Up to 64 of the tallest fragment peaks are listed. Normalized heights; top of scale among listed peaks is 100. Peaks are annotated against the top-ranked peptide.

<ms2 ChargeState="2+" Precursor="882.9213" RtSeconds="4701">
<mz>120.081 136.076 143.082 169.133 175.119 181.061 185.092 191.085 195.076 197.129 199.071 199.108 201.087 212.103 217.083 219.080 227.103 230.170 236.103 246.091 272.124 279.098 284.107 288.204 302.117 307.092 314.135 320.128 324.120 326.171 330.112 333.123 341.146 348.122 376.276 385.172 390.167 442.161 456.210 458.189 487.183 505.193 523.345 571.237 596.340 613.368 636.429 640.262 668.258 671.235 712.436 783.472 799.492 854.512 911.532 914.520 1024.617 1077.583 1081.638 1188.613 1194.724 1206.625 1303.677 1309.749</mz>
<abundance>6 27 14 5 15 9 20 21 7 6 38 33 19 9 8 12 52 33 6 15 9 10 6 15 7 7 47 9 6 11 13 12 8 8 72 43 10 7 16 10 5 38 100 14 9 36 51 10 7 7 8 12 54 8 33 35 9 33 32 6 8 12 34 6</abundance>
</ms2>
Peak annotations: 523.345 (y2) | 376.276 (y1) | 799.492 (y4) | 227.103 (internal PE) | 636.429 (y3) | 505.193 (internal PEYD) | 199.071 (b2-H2O) | 914.520 (y5) | 1303.677 (y8) | 199.108 (internal PE-CO) | 1077.583 (y6) | 230.170 (intact tag) | 136.076 (imm Y) | 191.085 (internal SM-CO) | 246.091 (internal MN) | 330.112 (b3-H2O) | 333.123 (internal SMN) | 219.080 (internal SM) | 1206.625 (y7) | 390.167 (internal PEY) | 279.098 (internal YD) | 320.128 (a3) | 212.103 (internal NP) | 341.146 (internal NPE) | 217.083 (b2) | 348.122 (b3) | 671.235 (b6-NH3) | 442.161 (internal YDY) | 668.258 (internal PEYDY) | 1188.613 (y7-H2O) | 120.081 (imm F)
Best candidate: (+42.01)-SSMNPEYDYLFK(+229.16) (prob. 0.99)
Modifications: acetylation on the N-terminus and a TMT 6/10/11-plex tag on K12; Mass error: +0.1 ppm; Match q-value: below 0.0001; Species: Homo sapiens

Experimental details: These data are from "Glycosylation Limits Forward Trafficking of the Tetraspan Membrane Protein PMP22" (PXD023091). The biological source of the sample is Homo sapiens. Recorded for this sample: strain: HEK293; material: cell lysate; treatment: anti-myc co-immunoprecipitation (PMP22 bait); extract: anti-myc immunoprecipitate; method: TMT 6-plex, MudPIT LC-MS/MS. Protein cleavage by trypsin. Dissociation method: HCD.